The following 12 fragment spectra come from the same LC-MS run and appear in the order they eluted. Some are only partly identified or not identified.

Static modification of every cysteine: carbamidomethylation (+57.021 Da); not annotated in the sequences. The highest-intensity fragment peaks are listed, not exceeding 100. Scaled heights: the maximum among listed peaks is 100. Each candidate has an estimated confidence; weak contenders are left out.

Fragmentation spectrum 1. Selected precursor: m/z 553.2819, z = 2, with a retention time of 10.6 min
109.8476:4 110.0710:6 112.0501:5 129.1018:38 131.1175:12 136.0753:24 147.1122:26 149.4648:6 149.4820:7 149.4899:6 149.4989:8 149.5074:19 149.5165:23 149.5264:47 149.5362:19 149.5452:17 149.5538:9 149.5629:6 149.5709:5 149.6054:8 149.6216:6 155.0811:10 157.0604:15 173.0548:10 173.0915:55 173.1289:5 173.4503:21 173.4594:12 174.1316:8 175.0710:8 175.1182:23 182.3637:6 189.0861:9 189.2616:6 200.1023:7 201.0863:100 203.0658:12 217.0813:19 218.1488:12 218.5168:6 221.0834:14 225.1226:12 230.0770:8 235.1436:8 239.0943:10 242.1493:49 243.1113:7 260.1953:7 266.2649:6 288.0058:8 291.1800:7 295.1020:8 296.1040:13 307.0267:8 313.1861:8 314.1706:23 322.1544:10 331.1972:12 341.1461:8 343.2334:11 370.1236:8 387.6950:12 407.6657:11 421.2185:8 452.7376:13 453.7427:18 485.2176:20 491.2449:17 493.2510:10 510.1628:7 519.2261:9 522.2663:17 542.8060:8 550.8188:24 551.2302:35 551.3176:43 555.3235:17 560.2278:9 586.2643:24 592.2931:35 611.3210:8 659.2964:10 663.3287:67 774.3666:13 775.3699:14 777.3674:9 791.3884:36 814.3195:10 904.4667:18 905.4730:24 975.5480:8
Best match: AELQATGSEAK at M+1
How sure: near certain
Order not shown by the fragments: A1-E2, G7-E9
Peak labels: y1-H2O 129.10, y1 147.11, a2 173.09, b2 201.09, y2 218.15, int(LQA) 313.19, b3 314.17, y9++ 452.74, y5 491.24, y6 592.29, y7 663.33, y8-NH3 774.37, y8-NH3 M+1 775.37, y8 791.39, y9 904.47, y9 M+1 905.47

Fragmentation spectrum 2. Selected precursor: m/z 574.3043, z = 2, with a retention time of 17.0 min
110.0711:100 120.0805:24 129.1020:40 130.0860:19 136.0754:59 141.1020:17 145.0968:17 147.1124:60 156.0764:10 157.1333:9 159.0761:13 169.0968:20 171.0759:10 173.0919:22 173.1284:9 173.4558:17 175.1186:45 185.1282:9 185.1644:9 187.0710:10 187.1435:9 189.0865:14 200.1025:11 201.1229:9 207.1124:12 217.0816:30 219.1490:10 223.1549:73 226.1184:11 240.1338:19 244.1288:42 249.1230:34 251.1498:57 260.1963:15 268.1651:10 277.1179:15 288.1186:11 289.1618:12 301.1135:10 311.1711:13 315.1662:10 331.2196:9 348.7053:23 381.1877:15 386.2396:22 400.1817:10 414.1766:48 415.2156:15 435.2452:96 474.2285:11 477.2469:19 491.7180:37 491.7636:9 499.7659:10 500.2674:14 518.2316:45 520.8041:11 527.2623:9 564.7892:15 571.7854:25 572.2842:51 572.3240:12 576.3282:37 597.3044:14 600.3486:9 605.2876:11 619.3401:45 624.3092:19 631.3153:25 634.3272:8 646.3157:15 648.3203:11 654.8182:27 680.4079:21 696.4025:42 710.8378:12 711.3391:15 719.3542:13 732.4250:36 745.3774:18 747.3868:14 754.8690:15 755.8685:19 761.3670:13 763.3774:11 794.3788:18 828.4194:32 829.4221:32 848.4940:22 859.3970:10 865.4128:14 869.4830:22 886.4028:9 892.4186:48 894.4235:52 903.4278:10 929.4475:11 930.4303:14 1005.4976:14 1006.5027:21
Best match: FEHLSNASIK at M+2
How sure: near certain
Order not shown by the fragments: S5-S8
Peak labels: immonium H 110.07, immonium F 120.08, y1-H2O 129.10, y1-NH3 130.09, y1 147.11, a2 249.12, y2 260.20, b2 277.12, int(LSN) 315.17, b3 414.18, y8++ 435.25, y9++ 499.77, y9++ M+1 500.27, b4 527.26, precursor-NH3++ 564.79, y6 619.34, y7 732.43, y8 869.48, b8 886.40

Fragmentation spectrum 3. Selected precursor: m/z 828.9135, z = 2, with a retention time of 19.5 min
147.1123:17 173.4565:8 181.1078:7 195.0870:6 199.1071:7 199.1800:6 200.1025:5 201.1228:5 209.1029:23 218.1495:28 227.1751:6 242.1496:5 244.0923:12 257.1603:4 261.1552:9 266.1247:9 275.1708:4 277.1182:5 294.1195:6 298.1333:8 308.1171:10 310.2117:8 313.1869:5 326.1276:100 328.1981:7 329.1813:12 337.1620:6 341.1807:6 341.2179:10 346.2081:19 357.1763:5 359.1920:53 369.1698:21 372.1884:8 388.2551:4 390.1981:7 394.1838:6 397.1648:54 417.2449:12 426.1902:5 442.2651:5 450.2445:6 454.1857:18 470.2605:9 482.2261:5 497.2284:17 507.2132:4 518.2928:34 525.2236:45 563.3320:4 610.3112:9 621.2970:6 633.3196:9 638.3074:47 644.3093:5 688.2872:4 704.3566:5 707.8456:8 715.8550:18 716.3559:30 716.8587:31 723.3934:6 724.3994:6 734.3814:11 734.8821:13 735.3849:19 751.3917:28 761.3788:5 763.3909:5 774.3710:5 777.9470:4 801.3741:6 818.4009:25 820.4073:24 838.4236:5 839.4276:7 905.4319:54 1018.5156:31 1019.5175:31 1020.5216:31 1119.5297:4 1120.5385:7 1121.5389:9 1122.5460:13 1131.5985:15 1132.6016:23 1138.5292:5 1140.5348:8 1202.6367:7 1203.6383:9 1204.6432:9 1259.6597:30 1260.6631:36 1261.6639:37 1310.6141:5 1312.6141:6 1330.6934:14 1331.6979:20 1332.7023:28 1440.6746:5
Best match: MGHAGALISGGADTAQAK at M+1
How sure: near certain
Order not shown by the fragments: M1-G2
Peak labels: y1 147.11, int(HA-CO) 181.11, int(GH) 195.09, int(LI-CO) 199.18, int(AQ) 200.10, y2-NH3 201.12, int(HA) 209.10, y2 218.15, int(LI) 227.18, int(GAL) 242.15, int(GAD) 244.09, int(GHA) 266.12, a3 298.13, b3-H2O 308.12, int(AGAL) 313.19, b3 326.13, y3-H2O 328.20, y3-NH3 329.18, int(HAGA) 337.16, y3 346.21, a4 369.17, int(TAQA) 372.19, b4 397.16, y4 417.24, a5 426.19, b5 454.19, a6 497.23, b6-H2O 507.21, y5 518.29, b6 525.22, a7 610.31, y6 633.32, b7 638.31, y7 704.36, a8 723.39, a8 M+1 724.40, y16++ 734.38, y16++ M+1 734.88, y16++ M+2 735.38, b8 751.39, y8 761.38, y9-NH3 801.37, y9 818.40, b9-H2O 820.41, b9 838.42, b9 M+1 839.43, y10 905.43, y11 1018.52, y11 M+1 1019.52, y11 M+2 1020.52, y12 1131.60, y12 M+1 1132.60, b13 1138.53, y13 1202.64, y13 M+1 1203.64, y13 M+2 1204.64, y14 1259.66, y14 M+1 1260.66, y14 M+2 1261.66, b15 1310.61, y15 1330.69, y15 M+1 1331.70, y15 M+2 1332.70

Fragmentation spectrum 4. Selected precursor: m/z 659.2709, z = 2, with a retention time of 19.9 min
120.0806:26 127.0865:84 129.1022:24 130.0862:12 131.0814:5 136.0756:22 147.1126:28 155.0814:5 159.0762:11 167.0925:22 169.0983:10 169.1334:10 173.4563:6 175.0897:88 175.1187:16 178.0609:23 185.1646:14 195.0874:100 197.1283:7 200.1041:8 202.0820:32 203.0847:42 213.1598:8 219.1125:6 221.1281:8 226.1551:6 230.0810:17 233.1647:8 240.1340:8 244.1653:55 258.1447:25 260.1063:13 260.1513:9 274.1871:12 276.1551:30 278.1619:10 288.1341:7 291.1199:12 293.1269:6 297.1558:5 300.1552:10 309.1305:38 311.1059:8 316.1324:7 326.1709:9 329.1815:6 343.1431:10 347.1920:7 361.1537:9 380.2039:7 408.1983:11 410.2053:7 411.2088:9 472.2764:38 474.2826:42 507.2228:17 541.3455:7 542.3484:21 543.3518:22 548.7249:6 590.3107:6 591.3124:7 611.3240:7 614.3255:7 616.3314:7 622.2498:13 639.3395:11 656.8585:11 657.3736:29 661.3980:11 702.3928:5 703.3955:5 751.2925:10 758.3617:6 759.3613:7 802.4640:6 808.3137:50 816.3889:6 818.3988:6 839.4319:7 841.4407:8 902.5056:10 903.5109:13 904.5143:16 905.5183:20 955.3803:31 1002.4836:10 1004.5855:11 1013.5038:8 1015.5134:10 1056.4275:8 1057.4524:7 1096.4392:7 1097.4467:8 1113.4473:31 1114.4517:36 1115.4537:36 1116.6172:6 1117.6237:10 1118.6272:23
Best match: AMGTFGEDCAEK at M+2
How sure: near certain
Order not shown by the fragments: A1-M2
Peak labels: immonium F 120.08, y1-H2O 129.10, y1-NH3 130.09, y1 147.11, a2 175.09, b2 203.08, y2-H2O 258.14, b3 260.11, y2 276.16, y3-H2O 329.18, b4-H2O 343.14, y3 347.19, b4 361.15, y4 507.22, y5 622.25, y6 751.29, y7 808.31, y8 955.38, y9 1056.43, y10 1113.45, y10 M+1 1114.45, y10 M+2 1115.45

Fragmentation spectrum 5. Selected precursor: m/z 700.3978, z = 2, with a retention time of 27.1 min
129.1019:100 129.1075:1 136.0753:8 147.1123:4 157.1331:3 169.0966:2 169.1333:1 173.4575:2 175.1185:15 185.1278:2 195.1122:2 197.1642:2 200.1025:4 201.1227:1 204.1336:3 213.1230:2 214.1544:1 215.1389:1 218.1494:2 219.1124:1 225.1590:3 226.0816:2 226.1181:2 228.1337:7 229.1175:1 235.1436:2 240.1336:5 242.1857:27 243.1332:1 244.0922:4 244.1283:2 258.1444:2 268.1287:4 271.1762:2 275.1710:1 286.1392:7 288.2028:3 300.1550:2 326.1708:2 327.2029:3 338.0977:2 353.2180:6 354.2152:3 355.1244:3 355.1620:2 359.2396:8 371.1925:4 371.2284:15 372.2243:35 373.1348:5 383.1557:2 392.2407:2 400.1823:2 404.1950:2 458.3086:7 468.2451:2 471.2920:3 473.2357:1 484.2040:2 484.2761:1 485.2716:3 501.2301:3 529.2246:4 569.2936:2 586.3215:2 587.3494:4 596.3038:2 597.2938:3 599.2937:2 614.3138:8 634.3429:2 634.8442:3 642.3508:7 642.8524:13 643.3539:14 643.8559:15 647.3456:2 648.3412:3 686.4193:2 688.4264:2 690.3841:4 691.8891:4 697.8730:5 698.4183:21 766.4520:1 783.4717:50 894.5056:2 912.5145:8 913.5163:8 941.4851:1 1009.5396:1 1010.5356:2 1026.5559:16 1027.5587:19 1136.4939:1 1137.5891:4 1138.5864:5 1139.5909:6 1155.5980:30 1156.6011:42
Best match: LKENEPVEVALR at M+3
How sure: near certain
Order not shown by the fragments: none
Peak labels: y1 175.12, b2-NH3 225.16, b2 242.19, y2-NH3 271.18, y2 288.20, int(EVA) 300.16, int(EPV) 326.17, b3-H2O 353.22, int(ENE-H2O) 355.12, y3 359.24, b3 371.23, int(ENE) 373.13, y7++ 392.24, y4 458.31, b4-NH3 468.25, b4 485.27, int(KENE) 501.23, y10-H2O++ 569.29, a5 586.32, y5 587.35, b5-H2O 596.30, b5 614.31, y11++ 642.35, y11++ M+1 642.85, y11++ M+2 643.35, y11++ M+3 643.86, y6 686.42, precursor-NH3++ 690.38, y7-NH3 766.45, y7 783.47, y8-H2O 894.51, y8 912.51, y8 M+1 913.52, y9-NH3 1009.54, y9-NH3 M+1 1010.54, y9 1026.56, y9 M+1 1027.56, y10-H2O 1137.59, y10-H2O M+1 1138.59, y10-H2O M+2 1139.59, y10 1155.60, y10 M+1 1156.60

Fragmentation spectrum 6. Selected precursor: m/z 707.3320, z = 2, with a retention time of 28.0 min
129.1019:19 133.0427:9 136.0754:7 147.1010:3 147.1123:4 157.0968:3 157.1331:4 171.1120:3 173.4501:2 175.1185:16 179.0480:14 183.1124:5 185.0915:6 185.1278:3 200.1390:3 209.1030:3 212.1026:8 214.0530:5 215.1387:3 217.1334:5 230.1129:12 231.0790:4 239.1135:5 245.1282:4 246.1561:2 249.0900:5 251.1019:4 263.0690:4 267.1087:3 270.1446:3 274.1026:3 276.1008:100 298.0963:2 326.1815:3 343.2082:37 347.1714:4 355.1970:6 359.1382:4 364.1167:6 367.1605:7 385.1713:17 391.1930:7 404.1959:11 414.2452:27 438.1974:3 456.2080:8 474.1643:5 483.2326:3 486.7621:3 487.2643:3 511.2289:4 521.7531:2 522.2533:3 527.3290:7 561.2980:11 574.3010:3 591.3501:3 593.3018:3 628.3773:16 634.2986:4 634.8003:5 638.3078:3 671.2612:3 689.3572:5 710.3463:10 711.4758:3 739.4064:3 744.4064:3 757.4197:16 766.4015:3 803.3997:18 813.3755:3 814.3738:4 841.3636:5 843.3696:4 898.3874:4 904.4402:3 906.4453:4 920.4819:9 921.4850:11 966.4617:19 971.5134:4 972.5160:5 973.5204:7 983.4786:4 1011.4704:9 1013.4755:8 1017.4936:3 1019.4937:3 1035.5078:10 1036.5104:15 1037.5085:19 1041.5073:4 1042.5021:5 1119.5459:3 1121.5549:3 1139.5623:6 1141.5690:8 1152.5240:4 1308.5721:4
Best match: GATM[Oxidation]DYETLAPAR at M+2
How sure: near certain
Order not shown by the fragments: G1-T3
Peak labels: immonium Y 136.08, y1 175.12, b3-H2O 212.10, b3 230.11, y2 246.16, y3-NH3 326.18, y3 343.21, b4-H2O 359.14, int(TM[Oxidation]D) 364.12, y4 414.25, b5-H2O 474.16, y5 527.33, y6 628.38, y7-H2O 739.41, y7 757.42, y8 920.48, y8 M+1 921.49, y9-H2O 1017.49, y9 1035.51, y9 M+1 1036.51, y9 M+2 1037.51

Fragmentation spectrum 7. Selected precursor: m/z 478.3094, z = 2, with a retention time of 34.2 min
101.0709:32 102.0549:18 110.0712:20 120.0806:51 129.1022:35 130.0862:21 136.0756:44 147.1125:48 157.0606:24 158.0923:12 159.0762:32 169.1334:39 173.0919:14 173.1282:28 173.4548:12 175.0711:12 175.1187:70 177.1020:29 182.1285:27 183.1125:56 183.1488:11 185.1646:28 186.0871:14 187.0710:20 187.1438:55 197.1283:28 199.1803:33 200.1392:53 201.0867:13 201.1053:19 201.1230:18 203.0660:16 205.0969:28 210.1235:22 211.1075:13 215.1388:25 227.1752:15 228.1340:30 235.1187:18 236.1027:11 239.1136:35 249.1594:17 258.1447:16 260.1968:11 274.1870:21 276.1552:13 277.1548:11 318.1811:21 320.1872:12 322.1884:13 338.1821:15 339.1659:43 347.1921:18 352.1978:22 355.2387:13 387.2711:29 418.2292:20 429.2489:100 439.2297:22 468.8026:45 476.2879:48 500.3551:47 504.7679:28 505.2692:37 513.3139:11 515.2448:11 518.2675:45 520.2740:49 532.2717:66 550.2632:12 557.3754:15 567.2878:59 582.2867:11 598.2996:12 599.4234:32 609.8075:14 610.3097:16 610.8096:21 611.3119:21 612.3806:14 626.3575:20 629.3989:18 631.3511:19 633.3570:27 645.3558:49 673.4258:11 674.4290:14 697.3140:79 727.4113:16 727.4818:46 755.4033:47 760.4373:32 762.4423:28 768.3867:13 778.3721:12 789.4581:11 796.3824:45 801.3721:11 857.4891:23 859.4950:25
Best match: QVQVLLVR at M+1
How sure: near certain
Order not shown by the fragments: Q1-V2
Peak labels: a1 101.07, y1-NH3 158.09, y1 175.12, a2 200.14, b2-H2O 210.12, b2-NH3 211.11, b2 228.13, y2 274.19, b3-H2O 338.18, b3-NH3 339.17, y3 387.27, precursor-H2O++ 468.80, y4 500.36, y5 599.42, y6 727.48

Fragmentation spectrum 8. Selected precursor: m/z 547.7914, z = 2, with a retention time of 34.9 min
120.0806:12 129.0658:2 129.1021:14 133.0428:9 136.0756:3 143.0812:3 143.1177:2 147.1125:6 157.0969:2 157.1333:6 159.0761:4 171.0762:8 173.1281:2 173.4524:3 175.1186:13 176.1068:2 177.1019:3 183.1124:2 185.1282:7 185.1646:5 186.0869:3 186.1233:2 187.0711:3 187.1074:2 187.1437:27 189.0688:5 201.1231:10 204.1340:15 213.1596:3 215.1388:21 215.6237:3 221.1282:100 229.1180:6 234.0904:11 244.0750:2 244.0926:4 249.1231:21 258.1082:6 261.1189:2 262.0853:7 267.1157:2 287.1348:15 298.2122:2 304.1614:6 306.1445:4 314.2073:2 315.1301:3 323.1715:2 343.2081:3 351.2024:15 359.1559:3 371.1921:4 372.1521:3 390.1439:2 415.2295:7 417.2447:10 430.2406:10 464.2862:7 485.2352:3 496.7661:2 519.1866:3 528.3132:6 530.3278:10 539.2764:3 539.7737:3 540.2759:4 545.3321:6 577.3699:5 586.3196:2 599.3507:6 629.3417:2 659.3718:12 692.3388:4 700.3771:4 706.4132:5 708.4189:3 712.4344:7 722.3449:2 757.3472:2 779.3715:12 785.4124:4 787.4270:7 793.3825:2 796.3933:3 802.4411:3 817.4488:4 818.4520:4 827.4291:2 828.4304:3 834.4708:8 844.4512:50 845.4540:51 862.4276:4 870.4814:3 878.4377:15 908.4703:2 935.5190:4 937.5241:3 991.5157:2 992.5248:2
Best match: TFGQEIIER at M+2
How sure: near certain
Order not shown by the fragments: none
Peak labels: immonium F 120.08, y1 175.12, a2 221.13, b2 249.12, y2-NH3 287.13, y2 304.16, b3 306.14, int(GQE) 315.13, int(QEI) 371.19, y3 417.24, y4 530.33, y5 659.37, y6 787.43, y7-NH3 827.43, y7-NH3 M+1 828.43, y7 844.45, y7 M+1 845.45, y8 991.52, y8 M+1 992.52

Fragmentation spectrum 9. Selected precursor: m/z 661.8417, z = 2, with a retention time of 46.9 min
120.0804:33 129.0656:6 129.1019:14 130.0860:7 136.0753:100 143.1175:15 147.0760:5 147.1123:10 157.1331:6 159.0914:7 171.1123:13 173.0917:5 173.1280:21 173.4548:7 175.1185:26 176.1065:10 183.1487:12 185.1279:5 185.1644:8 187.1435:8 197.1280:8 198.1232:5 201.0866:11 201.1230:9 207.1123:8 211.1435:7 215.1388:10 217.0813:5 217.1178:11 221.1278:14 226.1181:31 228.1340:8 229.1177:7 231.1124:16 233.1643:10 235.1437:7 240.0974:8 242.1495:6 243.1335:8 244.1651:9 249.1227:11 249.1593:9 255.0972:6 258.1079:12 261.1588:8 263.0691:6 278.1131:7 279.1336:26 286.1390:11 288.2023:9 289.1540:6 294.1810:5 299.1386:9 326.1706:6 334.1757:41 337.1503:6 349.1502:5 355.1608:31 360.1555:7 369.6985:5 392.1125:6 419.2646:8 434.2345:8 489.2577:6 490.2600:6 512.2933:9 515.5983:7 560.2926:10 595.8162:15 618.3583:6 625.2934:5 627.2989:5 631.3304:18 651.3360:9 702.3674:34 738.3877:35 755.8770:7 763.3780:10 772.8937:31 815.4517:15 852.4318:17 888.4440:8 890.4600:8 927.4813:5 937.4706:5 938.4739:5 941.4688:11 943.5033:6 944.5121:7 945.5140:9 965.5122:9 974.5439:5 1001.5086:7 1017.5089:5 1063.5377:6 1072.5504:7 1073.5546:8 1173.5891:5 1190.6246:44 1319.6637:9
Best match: FTEQLAAAWQR at M+2
How sure: near certain
Order not shown by the fragments: W9-Q10
Peak labels: immonium F 120.08, immonium W 159.09, y1 175.12, a2 221.13, b2-H2O 231.11, b2 249.12, b3-H2O 360.16, y3 489.26, y4 560.29, y5 631.33, y6 702.37, y7 815.45, y8 943.50, y8 M+1 944.51, y8 M+2 945.51, y9 1072.55, y9 M+1 1073.55, y10 1173.59

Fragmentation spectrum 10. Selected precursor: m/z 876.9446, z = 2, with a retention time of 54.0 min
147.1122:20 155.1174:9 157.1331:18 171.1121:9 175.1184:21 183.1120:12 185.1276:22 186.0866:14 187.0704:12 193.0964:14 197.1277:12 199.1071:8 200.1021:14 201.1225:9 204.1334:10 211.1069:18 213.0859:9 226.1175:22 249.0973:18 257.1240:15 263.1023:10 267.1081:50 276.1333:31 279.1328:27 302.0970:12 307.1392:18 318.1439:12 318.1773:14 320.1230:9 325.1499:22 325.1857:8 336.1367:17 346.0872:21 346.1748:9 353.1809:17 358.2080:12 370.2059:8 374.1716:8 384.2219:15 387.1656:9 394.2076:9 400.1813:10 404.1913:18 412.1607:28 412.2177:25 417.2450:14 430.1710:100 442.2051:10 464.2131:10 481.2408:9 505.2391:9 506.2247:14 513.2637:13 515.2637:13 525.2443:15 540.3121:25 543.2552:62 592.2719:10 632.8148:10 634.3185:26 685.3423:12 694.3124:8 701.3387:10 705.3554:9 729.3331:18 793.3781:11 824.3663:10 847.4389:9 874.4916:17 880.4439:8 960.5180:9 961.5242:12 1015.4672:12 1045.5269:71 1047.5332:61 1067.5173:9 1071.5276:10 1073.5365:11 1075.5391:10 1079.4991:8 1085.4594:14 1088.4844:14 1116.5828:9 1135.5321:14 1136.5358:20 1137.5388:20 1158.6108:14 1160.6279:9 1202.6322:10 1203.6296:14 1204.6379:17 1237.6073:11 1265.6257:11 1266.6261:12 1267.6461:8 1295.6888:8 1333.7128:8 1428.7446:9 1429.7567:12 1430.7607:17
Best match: FDGEVSVDGNTLVVNGK at M+3
How sure: toss-up
Peak labels: y1 147.11, y2 204.13, b2 263.10, y3 318.18, b3 320.12, y4 417.25, y16-NH3++ 793.38, y12 1202.63, y12 M+1 1203.63, y12 M+2 1204.64

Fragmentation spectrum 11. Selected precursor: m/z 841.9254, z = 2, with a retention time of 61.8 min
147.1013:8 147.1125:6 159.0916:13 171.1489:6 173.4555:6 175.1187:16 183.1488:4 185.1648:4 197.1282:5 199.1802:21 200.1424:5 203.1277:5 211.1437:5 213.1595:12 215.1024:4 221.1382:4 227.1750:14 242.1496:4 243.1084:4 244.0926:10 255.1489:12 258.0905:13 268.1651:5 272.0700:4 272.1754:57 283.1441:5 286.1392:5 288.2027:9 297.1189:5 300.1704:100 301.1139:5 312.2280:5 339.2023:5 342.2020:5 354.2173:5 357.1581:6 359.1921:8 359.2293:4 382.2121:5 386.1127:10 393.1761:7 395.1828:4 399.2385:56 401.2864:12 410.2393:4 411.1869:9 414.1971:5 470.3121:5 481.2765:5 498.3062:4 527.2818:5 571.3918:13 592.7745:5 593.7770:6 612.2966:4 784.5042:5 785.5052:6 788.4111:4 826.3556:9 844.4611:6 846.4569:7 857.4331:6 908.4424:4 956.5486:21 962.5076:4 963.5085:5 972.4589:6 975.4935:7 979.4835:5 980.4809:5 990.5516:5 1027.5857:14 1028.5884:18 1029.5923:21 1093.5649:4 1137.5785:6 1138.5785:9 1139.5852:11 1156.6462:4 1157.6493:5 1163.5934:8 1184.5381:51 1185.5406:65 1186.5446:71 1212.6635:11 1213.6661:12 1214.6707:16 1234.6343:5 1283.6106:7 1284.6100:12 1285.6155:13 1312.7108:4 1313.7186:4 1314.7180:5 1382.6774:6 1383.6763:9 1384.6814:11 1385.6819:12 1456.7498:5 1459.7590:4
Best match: WLVVPDDAGLQEPDK at M+1
How sure: near certain
Order not shown by the fragments: W1-L2, P5-D6, A8-E12, P13-D14
Peak labels: y1 147.11, immonium W 159.09, int(AGL) 242.15, int(DAG) 244.09, a2 272.18, b2 300.17, int(LVV) 312.23, y3 359.19, b3 399.24, a4 470.31, b4 498.31, y11++ 592.77, y8 857.43, y9 972.46, y11 1184.54, y11 M+1 1185.54, y11 M+2 1186.54, y12 1283.61, y12 M+1 1284.61, y12 M+2 1285.62, y13 1382.68, y13 M+1 1383.68, y13 M+2 1384.68, y13 M+3 1385.68

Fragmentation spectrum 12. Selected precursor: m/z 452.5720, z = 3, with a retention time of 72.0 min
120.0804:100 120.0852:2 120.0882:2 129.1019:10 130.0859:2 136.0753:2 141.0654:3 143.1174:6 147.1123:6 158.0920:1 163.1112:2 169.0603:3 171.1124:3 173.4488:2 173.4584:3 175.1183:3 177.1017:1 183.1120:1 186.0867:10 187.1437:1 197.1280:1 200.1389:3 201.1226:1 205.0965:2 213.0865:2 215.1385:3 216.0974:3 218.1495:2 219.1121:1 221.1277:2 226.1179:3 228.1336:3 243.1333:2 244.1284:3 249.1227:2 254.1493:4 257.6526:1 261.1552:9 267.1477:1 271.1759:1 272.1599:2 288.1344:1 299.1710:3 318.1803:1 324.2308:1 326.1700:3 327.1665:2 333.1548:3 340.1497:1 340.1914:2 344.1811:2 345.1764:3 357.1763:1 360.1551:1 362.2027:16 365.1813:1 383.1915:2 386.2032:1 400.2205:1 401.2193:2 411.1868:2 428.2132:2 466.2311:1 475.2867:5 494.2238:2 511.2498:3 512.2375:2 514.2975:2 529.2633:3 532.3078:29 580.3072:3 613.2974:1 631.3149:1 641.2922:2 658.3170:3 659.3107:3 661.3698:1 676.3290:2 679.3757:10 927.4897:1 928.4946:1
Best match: ANLETFFGLTNK at M+1
How sure: near certain
Order not shown by the fragments: A1-N2
Peak labels: immonium F 120.08, y1-H2O 129.10, y1-NH3 130.09, int(GL-CO) 143.12, y1 147.11, a2 158.09, b2-NH3 169.06, int(GL) 171.11, int(FG-CO) 177.10, b2 186.09, int(LT-CO) 187.14, int(LT-H2O) 197.13, int(NL-CO) 200.14, int(FG) 205.10, int(LT) 215.14, int(TN) 216.10, int(TF-CO) 221.13, int(NL) 228.13, int(LE) 243.13, y2-NH3 244.13, int(TF) 249.12, int(GLT-H2O) 254.15, y5-H2O++ 257.65, y2 261.16, a3 271.18, int(GLT) 272.16, b3 299.17, int(FGL) 318.18, int(LET-H2O) 326.17, y6++ 340.19, int(LET) 344.18, y3-NH3 345.18, int(NLE) 357.18, y3 362.20, int(GLTN) 386.20, a4 400.22, b4-NH3 411.19, b4 428.21, y4 475.29, b5-H2O 511.25, b5-NH3 512.24, y5-H2O 514.30, b5 529.26, y5 532.31, b6-H2O 658.32, y6-H2O 661.37, b6 676.33, y6 679.38, y8 927.49, y8 M+1 928.49

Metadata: For digestion, trypsin was used. The instrument in this experiment was Orbitrap Fusion; ions were fragmented by HCD.